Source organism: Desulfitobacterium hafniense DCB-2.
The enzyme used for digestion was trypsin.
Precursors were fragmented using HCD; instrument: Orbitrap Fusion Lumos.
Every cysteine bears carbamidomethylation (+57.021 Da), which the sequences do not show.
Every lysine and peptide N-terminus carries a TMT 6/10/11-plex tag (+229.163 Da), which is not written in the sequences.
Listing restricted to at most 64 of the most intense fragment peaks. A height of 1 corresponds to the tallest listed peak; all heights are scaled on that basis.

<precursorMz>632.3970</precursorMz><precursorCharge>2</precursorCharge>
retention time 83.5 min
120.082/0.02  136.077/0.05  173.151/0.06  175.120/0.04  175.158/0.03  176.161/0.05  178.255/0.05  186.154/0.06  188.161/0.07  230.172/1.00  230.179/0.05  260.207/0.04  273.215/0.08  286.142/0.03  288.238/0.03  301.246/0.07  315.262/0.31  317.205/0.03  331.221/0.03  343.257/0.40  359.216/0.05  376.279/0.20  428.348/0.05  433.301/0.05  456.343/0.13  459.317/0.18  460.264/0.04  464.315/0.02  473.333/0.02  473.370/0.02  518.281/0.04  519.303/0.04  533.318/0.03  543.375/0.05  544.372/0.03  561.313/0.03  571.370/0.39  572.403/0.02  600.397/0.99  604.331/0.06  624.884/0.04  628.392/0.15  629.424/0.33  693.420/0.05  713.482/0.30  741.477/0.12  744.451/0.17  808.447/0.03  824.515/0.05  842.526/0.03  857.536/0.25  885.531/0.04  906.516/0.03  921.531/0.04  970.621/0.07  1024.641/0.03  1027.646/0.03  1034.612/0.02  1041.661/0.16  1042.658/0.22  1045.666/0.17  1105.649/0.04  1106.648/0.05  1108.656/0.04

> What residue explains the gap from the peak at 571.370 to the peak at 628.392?
They sit 57.022 apart, and that matches glycine (G) (residue mass 57.021).

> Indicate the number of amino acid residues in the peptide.
Peptide length = 7 residues.

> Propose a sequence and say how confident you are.
IIDGIM(ox)K
Estimated probability: 99%

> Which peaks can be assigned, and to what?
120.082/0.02 [n/a]  136.077/0.05 [n/a]  173.151/0.06 [n/a]  175.120/0.04 [n/a]  175.158/0.03 [n/a]  176.161/0.05 [n/a]  178.255/0.05 [n/a]  186.154/0.06 [n/a]  188.161/0.07 [n/a]  230.172/1.00 [cleaved tag]  230.179/0.05 [n/a]  260.207/0.04 [n/a]  273.215/0.08 [n/a]  286.142/0.03 [int(IDG)]  288.238/0.03 [n/a]  301.246/0.07 [n/a]  315.262/0.31 [a1]  317.205/0.03 [n/a]  331.221/0.03 [n/a]  343.257/0.40 [b1]  359.216/0.05 [n/a]  376.279/0.20 [y1]  428.348/0.05 [a2]  433.301/0.05 [n/a]  456.343/0.13 [b2]  459.317/0.18 [y2-CH4SO]  460.264/0.04 [n/a]  464.315/0.02 [n/a]  473.333/0.02 [n/a]  473.370/0.02 [n/a]  518.281/0.04 [n/a]  519.303/0.04 [n/a]  533.318/0.03 [n/a]  543.375/0.05 [a3]  544.372/0.03 [n/a]  561.313/0.03 [n/a]  571.370/0.39 [b3]  572.403/0.02 [y3-CH4SO]  600.397/0.99 [a4]  604.331/0.06 [n/a]  624.884/0.04 [n/a]  628.392/0.15 [b4]  629.424/0.33 [y4-CH4SO]  693.420/0.05 [y4]  713.482/0.30 [a5]  741.477/0.12 [b5]  744.451/0.17 [y5-CH4SO]  808.447/0.03 [y5]  824.515/0.05 [b6-CH4SO]  842.526/0.03 [n/a]  857.536/0.25 [y6-CH4SO]  885.531/0.04 [n/a]  906.516/0.03 [n/a]  921.531/0.04 [y6]  970.621/0.07 [n/a]  1024.641/0.03 [n/a]  1027.646/0.03 [n/a]  1034.612/0.02 [n/a]  1041.661/0.16 [n/a]  1042.658/0.22 [n/a]  1045.666/0.17 [n/a]  1105.649/0.04 [n/a]  1106.648/0.05 [n/a]  1108.656/0.04 [n/a]